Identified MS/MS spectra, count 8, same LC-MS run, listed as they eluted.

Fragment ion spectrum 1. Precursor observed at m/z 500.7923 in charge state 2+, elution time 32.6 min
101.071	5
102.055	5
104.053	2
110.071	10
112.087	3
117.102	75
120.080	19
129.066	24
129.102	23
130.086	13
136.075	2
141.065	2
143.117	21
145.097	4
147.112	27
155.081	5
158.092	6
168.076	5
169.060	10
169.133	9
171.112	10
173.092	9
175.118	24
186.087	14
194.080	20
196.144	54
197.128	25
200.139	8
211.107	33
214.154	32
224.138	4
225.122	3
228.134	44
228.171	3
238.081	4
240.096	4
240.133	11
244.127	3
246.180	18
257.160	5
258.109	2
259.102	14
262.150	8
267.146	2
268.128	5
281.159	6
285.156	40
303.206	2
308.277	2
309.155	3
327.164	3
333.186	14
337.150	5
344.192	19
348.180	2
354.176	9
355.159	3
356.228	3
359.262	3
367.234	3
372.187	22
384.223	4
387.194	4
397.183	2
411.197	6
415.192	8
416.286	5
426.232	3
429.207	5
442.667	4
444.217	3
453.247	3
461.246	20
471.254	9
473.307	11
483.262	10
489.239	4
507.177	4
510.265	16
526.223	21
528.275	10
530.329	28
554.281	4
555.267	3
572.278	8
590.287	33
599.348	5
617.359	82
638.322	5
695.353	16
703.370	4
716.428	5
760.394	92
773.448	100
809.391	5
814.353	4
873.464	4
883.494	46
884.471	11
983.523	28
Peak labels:
147.112	y1 +K
246.180	y2 +V
359.262	y3 +L
416.286	y4 +G
473.307	y5 +G
530.329	y6 +G
617.359	y7 +S
716.428	y8 +V
773.448	y9 +G
228.134	b2 +VQ
285.156	b3 +G
384.223	b4 +V
471.254	b5 +S
528.275	b6 +G
129.102	y1-H2O
130.086	y1-NH3
228.171	y2-H2O
599.348	y7-H2O
883.494	y10-H2O
211.107	b2-NH3
267.146	b3-H2O
268.128	b3-NH3
453.247	b5-H2O
510.265	b6-H2O
200.139	a2
257.160	a3
356.228	a4
244.127	internal-GVS
259.102	internal-SGGG
372.187	internal-QGVS
101.071	imm. Q
Proposed peptide: VQGVSGGGLVK, probability 0.99
Further peaks fit a co-eluting peptide: QIGLEQASR/2 at m/z 501.27, with y1 175.118, y2 262.150, y3 333.186, y4 461.246, y5 590.287, y6 703.370, y7 760.394

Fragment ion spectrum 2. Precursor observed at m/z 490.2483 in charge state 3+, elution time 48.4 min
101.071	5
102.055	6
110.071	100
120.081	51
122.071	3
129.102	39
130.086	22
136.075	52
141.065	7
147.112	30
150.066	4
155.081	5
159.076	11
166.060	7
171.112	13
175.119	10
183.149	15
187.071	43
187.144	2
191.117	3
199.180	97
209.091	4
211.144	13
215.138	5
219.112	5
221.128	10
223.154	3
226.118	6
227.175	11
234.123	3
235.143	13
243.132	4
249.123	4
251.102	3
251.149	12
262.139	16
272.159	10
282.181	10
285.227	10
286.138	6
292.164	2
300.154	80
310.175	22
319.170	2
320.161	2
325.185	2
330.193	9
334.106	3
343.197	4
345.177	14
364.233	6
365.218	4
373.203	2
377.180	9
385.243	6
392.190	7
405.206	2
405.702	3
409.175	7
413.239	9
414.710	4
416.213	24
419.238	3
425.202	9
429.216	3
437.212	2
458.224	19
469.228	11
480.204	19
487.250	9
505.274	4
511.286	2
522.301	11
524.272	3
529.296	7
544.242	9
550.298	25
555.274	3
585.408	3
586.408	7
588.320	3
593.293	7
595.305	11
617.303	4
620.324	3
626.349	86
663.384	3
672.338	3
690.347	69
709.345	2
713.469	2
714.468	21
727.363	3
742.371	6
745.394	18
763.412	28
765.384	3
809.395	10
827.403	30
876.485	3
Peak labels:
147.112	y1 +K
310.175	y2 +Y
425.202	y3 +D
524.272	y4 +V
595.305	y5 +A
742.371	y6 +F
343.197	b3 +DKV
458.224	b4 +D
555.274	b5 +P
727.363	b7 +AT
129.102	y1-H2O
130.086	y1-NH3
292.164	y2-H2O
226.118	b2-H2O
325.185	b3-H2O
709.345	b7-H2O
120.081	imm. F
136.075	imm. Y
Proposed peptide: DKVDPATFAVDYK, probability 0.99
Further peaks fit a co-eluting peptide: IIGELIHPIAM[Oxidation]DK/3 at m/z 489.27, with b2 227.175, y2 262.139, y3 409.175, b4 413.239, y5 593.293, y6 690.347, y7 827.403

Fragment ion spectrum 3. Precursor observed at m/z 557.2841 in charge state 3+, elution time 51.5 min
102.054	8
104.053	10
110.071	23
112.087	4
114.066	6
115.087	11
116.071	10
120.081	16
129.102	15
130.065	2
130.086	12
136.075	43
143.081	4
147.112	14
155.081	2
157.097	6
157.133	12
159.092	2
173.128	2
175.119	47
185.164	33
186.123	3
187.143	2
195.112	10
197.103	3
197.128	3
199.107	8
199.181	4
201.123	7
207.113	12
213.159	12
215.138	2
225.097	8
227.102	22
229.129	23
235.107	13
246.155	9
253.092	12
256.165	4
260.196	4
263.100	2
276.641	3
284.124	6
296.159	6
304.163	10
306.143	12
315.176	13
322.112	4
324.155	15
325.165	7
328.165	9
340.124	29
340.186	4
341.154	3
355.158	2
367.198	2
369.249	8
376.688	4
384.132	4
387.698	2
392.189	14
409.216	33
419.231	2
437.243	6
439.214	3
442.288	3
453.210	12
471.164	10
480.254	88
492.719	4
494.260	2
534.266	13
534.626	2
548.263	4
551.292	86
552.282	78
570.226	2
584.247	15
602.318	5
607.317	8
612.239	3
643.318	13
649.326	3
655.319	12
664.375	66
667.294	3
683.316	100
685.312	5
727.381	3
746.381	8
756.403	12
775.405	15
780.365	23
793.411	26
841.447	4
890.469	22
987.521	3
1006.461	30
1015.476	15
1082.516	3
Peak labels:
175.119	y1 +R
246.155	y2 +A
409.216	y3 +Y
480.254	y4 +A
551.292	y5 +A
664.375	y6 +L
793.411	y7 +E
890.469	y8 +P
987.521	y9 +P
494.260	y9^2
213.159	b2 +VL
437.243	b4 +SH
552.282	b5 +D
276.641	b5^2
683.316	b6 +M
780.365	b7 +P
439.214	b8^2 +P
1006.461	b9 +E
229.129	y2-NH3
392.189	y3-NH3
775.405	y7-H2O
534.266	b5-H2O
185.164	a2
655.319	a6
115.087	internal-AA-CO
143.081	internal-AA
173.128	internal-LS-CO
195.112	internal-PP
197.103	internal-SH-CO
199.107	internal-PE-CO
201.123	internal-LS
207.113	internal-AY-CO
225.097	internal-SH
227.102	internal-PE
235.107	internal-AY
253.092	internal-HD
256.165	internal-LAA
306.143	internal-AAY
322.112	internal-SHD-H2O
324.155	internal-PPE
340.124	internal-SHD
340.186	internal-PEL
384.132	internal-HDM
453.210	internal-LSHD
471.164	internal-SHDM
102.054	imm. E
104.053	imm. M
110.071	imm. H
112.087	imm. R-NH3
136.075	imm. Y
Proposed peptide: VLSHDMPPELAAYAR, probability 0.99

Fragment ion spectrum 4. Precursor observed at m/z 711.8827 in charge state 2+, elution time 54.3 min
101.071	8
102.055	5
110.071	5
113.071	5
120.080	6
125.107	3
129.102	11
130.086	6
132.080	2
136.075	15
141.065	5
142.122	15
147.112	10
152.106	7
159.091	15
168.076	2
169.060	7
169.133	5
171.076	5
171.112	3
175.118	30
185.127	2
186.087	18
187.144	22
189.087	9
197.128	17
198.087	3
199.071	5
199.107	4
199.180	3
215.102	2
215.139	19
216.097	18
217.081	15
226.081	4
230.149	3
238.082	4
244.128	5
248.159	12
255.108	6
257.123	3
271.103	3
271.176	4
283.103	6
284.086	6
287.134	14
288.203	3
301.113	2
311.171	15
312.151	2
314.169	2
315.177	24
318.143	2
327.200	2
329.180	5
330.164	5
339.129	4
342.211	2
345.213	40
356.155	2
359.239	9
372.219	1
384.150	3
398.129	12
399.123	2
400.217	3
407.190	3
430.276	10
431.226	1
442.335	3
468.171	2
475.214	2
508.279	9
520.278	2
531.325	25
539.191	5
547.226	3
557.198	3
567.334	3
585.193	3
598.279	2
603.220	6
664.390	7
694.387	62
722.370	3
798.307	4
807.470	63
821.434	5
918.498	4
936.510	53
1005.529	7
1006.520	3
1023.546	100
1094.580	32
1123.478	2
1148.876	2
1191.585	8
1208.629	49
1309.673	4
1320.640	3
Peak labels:
175.118	y1 +R
288.203	y2 +L
359.239	y3 +A
430.276	y4 +A
531.325	y5 +T
694.387	y6 +Y
807.470	y7 +L
936.510	y8 +E
1023.546	y9 +S
1094.580	y10 +A
1208.629	y11 +N
1309.673	y12 +T
215.139	b2 +LT
329.180	b3 +N
400.217	b4 +A
271.176	y2-NH3
342.211	y3-NH3
918.498	y8-H2O
1005.529	y9-H2O
1006.520	y9-NH3
1191.585	y11-NH3
197.128	b2-H2O
311.171	b3-H2O
312.151	b3-NH3
598.279	b6-H2O
187.144	a2
185.127	internal-AL
186.087	internal-NA
189.087	internal-SE-CO
198.087	internal-TN-H2O
199.071	internal-SE-H2O
216.097	internal-TN
217.081	internal-SE
244.128	internal-TAA
287.134	internal-TNA
330.164	internal-SEL
407.190	internal-YTAA
102.055	imm. E
136.075	imm. Y
Proposed peptide: LTNASELYTAALR, probability 0.99

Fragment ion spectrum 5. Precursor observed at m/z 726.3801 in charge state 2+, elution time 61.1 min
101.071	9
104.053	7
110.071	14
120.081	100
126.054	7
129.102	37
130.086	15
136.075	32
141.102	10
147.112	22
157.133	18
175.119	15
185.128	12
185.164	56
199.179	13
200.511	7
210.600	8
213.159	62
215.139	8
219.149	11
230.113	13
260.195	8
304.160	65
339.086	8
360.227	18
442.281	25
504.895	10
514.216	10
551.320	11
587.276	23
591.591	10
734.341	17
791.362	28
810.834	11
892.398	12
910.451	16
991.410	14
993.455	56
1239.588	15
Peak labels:
175.119	y1 +R
304.160	y2 +E
587.276	y5 +PAD
734.341	y6 +F
791.362	y7 +G
892.398	y8 +T
993.455	y9 +T
1239.588	y11 +FV
213.159	b2 +VL
360.227	b3 +F
185.164	a2
120.081	imm. F
Proposed peptide: VLFVTTGFPADER, probability 0.99

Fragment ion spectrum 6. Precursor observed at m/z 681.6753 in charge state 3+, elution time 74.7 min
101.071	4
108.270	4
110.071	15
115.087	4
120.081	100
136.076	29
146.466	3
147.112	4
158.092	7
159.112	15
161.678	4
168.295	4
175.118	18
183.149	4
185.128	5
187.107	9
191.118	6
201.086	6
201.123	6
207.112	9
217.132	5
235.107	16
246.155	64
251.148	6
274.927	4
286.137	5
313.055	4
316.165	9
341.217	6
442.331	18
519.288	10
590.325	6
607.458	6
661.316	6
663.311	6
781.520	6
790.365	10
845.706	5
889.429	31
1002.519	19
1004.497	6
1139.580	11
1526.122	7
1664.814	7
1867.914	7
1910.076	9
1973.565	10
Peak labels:
175.118	y1 +R
246.155	y2 +A
661.316	y7
790.365	y8 +E
889.429	y9 +V
1002.519	y10 +L
1139.580	y11 +H
187.107	b2 +VS
158.092	y1-NH3
316.165	b3-H2O
1664.814	b17-H2O
159.112	a2
185.128	internal-AL
201.086	internal-AE
207.112	internal-SF-CO
235.107	internal-SF
251.148	internal-HL
110.071	imm. H
120.081	imm. F
Proposed peptide: VSFAEGALEHLVETAAGDAR, probability 0.90

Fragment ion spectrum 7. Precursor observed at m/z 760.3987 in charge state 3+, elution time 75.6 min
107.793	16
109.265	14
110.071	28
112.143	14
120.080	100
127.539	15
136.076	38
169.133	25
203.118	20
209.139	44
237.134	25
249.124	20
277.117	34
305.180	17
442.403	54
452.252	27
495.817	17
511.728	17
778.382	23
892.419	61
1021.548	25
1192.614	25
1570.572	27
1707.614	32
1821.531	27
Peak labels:
305.180	y3 +GTK
452.252	y4 +F
1021.548	y9
237.134	b2 +HV
778.382	b7
892.419	b8 +N
209.139	a2
110.071	imm. H
120.080	imm. F
Proposed peptide: HVPLMEANPVAVIENNVFGTK, probability 0.90

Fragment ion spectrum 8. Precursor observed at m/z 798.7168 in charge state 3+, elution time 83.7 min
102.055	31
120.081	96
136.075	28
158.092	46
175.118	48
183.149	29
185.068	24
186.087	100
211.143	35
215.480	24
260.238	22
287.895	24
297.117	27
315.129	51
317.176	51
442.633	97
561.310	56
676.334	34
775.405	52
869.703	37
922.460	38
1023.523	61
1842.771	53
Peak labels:
175.118	y1 +R
561.310	y4 +SWL
676.334	y5 +D
775.405	y6 +V
922.460	y7 +F
1023.523	y8 +T
186.087	b2 +NA
315.129	b3 +E
297.117	b3-H2O
158.092	a2
183.149	internal-PI-CO
211.143	internal-PI
102.055	imm. E
120.081	imm. F
Proposed peptide: NAEWSDGTPITAQTFVDSWLR, probability 0.90

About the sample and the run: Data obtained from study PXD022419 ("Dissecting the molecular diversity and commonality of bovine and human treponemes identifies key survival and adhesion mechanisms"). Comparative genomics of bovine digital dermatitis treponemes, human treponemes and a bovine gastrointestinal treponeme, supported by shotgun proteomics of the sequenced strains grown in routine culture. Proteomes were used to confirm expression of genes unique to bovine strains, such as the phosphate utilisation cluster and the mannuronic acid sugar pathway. Conditions of this sample: material: cell pellet. The protease here was trypsin. Instrument used: Q Exactive.